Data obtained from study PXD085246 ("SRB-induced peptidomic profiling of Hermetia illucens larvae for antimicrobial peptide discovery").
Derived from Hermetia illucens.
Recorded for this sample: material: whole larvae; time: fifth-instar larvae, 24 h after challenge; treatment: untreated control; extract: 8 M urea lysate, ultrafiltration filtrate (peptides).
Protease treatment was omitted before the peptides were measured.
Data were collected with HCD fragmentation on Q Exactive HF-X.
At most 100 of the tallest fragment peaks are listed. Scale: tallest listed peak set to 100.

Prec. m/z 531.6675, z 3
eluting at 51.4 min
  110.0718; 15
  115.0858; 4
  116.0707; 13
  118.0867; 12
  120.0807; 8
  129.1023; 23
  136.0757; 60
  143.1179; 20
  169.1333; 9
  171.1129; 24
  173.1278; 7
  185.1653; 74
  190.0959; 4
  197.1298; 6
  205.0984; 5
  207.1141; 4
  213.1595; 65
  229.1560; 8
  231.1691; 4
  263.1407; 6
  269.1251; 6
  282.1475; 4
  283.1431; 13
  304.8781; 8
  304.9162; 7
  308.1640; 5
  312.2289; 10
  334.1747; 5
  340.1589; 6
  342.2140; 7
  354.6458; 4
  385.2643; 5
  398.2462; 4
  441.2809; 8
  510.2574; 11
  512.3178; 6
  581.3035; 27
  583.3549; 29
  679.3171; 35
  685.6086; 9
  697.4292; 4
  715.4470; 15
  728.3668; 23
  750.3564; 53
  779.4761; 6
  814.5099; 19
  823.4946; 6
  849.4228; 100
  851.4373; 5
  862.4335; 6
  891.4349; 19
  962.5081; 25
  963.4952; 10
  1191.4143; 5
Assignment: AAKAVAAPVVAARSVLV
P(correct): 90%
Formula: C72H129N21O19 | Calculated mass: 1591.9774 Da | Precursor mass error: +2.1 ppm | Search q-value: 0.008 | Measured neutral mass: 1591.981 Da | Stretches of unproven order: A1-A4, P8-V9, A11-V15
Ion assignments: y1 (118.09) | y2 (231.17) | y7 (715.45) | y8 (814.51) | b4 (342.21) | b5 (441.28) | b6 (512.32) | b7 (583.35) | b9 (779.48) | y2-H2O (213.16) | y3-H2O (312.23) | y7-H2O (697.43) | a2 (115.09)